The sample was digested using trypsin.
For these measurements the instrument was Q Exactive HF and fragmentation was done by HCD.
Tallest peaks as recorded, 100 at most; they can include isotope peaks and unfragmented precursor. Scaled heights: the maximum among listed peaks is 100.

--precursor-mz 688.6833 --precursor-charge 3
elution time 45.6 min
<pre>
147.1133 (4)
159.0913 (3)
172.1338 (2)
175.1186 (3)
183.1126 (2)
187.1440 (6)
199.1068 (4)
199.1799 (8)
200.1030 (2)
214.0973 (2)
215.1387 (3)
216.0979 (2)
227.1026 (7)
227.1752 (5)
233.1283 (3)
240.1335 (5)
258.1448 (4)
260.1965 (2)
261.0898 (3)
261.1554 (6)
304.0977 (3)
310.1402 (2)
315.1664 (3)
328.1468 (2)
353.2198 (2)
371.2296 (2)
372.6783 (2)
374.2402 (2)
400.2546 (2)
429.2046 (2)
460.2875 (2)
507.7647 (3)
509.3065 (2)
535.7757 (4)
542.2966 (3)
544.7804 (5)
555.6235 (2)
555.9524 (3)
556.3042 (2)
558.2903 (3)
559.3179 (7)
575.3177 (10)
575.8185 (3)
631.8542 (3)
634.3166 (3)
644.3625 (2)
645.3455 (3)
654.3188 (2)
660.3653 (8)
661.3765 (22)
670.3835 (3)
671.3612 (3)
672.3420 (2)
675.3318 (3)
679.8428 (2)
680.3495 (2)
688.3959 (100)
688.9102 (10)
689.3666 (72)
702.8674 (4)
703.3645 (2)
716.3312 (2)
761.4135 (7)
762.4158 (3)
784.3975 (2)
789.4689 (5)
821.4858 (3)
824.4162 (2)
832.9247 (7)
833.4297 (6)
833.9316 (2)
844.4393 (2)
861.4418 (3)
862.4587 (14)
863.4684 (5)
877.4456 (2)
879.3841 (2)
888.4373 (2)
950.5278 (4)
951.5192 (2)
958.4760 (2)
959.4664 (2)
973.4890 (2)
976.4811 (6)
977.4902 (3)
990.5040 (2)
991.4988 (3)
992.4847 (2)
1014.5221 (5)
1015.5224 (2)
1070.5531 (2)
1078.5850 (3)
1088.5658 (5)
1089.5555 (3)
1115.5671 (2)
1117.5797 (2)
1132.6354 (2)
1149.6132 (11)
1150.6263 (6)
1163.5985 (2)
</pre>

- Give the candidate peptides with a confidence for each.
  EKIGVMFGNPETTTGGNALK (confidence 99%)

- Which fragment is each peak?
  m/z 862.4587: b8
m/z 660.3653: y7
m/z 761.4135: y8
m/z 559.3179: y6
m/z 976.4811: b9
m/z 240.1335: b2-18
m/z 863.4684: b8 M+1
m/z 544.7804: y11(2+)
m/z 1088.5658: y11
m/z 147.1133: y1
m/z 535.7757: y11-18(2+)
m/z 258.1448: b2
m/z 542.2966: y6-17
m/z 991.4988: y10
m/z 977.4902: b9 M+1
m/z 762.4158: y8 M+1
m/z 959.4664: b19(2+)
m/z 958.4760: b9-18
m/z 1070.5531: y11-18
m/z 973.4890: y10-18
m/z 371.2296: b3
m/z 844.4393: b8-18
m/z 310.1402: internal PET-18
m/z 328.1468: internal PET
m/z 216.0979: internal TGG
m/z 260.1965: y2
m/z 353.2198: b3-18
m/z 509.3065: b5-18

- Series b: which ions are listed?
  b2, b3, b8, b9 and b19.

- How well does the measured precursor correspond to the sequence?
  We calculate m/z 688.6859, so the error is -3.7 ppm.

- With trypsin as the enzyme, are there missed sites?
  Number missed: 1, directly after K2.